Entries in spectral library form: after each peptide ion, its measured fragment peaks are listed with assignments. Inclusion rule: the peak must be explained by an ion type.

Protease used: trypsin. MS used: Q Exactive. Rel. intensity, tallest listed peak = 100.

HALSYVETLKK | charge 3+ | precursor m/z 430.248
102.056 : 13 <immonium E>, 110.072 : 26 <immonium H>, 129.102 : 100 <y1-H2O>, 136.076 : 61 <immonium Y>, 147.113 : 24 <y1>, 173.129 : 21 <int(LS-CO)>, 181.109 : 11 <a2>, 183.113 : 4 <int(LS-H2O)>, 201.124 : 34 <int(LS)>, 209.104 : 35 <b2>
213.087 : 5 <int(ET-H2O)>, 229.119 : 6 <int(VE)>, 231.098 : 2 <int(ET)>, 242.187 : 11 <int(LK)>, 257.197 : 5 <y2-H2O>, 275.208 : 15 <y2>, 304.176 : 13 <b3-H2O>, 322.188 : 12 <b3>, 388.292 : 4 <y3>, 391.209 : 27 <b4-H2O>
409.218 : 19 <b4>, 489.341 : 5 <y4>, 544.288 : 12 <a5>, 554.271 : 14 <b5-H2O>, 572.282 : 11 <b5>, 600.369 : 12 <y5-H2O>, 618.380 : 13 <y5>
ID confidence: 99%